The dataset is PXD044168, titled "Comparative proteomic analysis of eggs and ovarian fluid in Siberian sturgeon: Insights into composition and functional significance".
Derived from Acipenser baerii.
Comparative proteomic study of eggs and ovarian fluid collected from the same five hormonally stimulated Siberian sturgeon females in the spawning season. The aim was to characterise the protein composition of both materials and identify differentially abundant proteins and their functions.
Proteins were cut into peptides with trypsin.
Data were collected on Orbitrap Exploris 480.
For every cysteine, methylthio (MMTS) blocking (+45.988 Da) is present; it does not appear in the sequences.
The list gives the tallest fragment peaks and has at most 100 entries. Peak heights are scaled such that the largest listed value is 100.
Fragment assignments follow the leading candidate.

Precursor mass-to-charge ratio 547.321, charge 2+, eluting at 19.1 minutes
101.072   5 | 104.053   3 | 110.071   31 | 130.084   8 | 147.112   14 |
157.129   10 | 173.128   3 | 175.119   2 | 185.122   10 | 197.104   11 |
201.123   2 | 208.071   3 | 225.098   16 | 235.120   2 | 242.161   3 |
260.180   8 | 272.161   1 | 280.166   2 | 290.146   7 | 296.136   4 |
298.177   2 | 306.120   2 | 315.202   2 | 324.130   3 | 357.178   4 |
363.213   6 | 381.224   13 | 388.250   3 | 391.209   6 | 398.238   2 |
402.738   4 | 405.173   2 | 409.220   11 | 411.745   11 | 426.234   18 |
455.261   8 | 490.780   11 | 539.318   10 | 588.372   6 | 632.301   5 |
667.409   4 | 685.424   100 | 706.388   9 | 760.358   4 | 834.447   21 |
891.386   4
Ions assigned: 147.112 is y1 +K; 588.372 is y5; 685.424 is y6 +P; 411.745 is y7++ +H; 455.261 is y8++ +S; 490.780 is y9++ +A; 272.161 is b3 +LAS; 409.220 is b4 +H; 706.388 is b7 +PSL; 834.447 is b8 +Q; 130.084 is y1-NH3; 667.409 is y6-H2O; 402.738 is y7-H2O++; 391.209 is b4-H2O; 381.224 is a4; 173.128 is int(SL-CO); 197.104 is int(SH-CO); 201.123 is int(SL); 225.098 is int(SH); 235.120 is int(HP); 280.166 is int(PSL-H2O); 296.136 is int(ASH); 298.177 is int(PSL); 426.234 is int(PSLQ); 539.318 is int(PSLQI); 101.072 is immonium Q; 110.071 is immonium H
Top candidate: LASHPSLQIK [very strong]
Modifications: none | Formula: C49H84N14O14 | Monoisotopic mass: 1092.6291 Da | Intensity explained: 80% | Backbone bonds with an ion: 8 of 9 | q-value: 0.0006